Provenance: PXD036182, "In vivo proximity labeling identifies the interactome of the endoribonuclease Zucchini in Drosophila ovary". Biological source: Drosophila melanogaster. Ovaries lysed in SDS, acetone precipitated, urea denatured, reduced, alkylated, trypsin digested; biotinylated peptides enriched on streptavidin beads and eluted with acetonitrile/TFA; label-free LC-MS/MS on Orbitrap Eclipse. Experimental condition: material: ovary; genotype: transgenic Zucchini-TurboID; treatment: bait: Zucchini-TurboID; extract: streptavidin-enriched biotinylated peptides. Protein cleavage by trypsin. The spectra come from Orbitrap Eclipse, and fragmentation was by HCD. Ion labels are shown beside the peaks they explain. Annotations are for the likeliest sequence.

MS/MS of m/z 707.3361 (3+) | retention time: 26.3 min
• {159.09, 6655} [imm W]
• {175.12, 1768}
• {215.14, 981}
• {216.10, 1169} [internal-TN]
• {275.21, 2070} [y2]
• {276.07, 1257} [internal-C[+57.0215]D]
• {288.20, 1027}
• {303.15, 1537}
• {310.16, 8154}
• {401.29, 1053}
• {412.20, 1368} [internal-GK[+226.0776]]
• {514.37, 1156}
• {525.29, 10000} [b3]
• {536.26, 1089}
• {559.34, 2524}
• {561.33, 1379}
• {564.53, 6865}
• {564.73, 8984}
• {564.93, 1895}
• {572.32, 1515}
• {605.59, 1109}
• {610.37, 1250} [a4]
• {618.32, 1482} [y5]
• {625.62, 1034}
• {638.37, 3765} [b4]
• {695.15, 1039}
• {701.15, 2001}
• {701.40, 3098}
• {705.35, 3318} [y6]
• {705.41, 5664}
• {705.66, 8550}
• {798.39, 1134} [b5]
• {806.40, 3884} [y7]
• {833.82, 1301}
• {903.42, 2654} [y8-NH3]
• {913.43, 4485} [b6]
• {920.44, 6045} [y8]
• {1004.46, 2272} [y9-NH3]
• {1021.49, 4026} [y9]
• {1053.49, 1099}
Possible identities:
  LGK[+226.0776]IC[+57.0215]DWTNTSNNDKK [about even, 45%]
Observed mass: 2118.986 Da